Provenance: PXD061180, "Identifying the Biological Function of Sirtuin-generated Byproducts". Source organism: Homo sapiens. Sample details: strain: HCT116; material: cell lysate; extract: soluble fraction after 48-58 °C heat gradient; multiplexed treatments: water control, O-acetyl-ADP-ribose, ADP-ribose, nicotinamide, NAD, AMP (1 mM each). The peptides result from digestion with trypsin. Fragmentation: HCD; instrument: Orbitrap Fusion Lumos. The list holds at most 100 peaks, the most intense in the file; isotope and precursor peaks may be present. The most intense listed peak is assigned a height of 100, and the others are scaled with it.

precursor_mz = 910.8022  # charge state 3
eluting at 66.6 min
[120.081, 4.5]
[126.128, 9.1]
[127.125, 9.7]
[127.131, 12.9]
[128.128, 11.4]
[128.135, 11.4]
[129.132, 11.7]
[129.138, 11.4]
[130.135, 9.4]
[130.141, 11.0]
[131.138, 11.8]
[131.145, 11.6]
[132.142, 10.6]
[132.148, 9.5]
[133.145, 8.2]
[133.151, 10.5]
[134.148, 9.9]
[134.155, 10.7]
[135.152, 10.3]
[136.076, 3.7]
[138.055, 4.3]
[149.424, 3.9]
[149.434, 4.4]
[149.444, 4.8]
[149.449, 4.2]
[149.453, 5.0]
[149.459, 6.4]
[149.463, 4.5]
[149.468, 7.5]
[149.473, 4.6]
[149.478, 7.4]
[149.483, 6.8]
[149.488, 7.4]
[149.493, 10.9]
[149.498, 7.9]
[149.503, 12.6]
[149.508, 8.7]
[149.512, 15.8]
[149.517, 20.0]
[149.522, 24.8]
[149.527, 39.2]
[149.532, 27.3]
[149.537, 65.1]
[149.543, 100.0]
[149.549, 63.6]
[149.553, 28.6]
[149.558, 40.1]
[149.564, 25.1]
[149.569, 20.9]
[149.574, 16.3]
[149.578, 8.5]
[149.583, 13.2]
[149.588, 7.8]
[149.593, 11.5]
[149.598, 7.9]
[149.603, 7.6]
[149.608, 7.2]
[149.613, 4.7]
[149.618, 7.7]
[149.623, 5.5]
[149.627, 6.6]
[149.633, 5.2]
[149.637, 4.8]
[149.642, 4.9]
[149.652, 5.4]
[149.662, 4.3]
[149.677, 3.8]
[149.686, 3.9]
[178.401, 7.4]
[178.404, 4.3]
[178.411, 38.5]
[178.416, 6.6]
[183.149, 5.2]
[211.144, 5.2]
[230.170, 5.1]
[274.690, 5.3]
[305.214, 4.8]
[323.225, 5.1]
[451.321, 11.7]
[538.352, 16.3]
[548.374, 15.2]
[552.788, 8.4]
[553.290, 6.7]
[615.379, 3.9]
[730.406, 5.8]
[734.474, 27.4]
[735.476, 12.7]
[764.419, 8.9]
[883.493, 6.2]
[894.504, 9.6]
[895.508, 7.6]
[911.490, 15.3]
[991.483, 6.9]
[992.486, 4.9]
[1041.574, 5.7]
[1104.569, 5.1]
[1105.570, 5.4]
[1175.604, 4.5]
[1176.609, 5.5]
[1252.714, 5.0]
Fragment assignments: y1 (451.321), y2 (538.352), y4 (734.474), y5 (894.504), y6 (1041.574), b3 (615.379), b4 (730.406), b6 (991.483), b7 (1104.569), b8 (1175.604), immonium F (120.081), intact tag (305.214), reporter (126.128), reporter (127.125), reporter (127.131), reporter (128.128), reporter (128.135), reporter (129.132), reporter (129.138), reporter (130.135), reporter (130.141), reporter (131.138), reporter (131.145), reporter (132.142), reporter (132.148), reporter (133.145), reporter (133.151), reporter (134.148), reporter (134.155), reporter (135.152), y4 isotope (735.476), y5 isotope (895.508), b6 isotope (992.486), b7 isotope (1105.570), b8 isotope (1176.609)
Potential peptides: {"[TMTpro]-PVNDM[Oxidation]NIASGC[Carbamidomethyl]PLFC[Carbamidomethyl]PVSK[TMTpro]": 0.90}
Precursor mass error: +0.4 ppm; Intensity explained: 28%; Backbone bonds with an ion: 10 of 18; Protein: TNF receptor-associated factor 2 (TRAF2, Q12933); Residues: 459-477; Protein's organism: Homo sapiens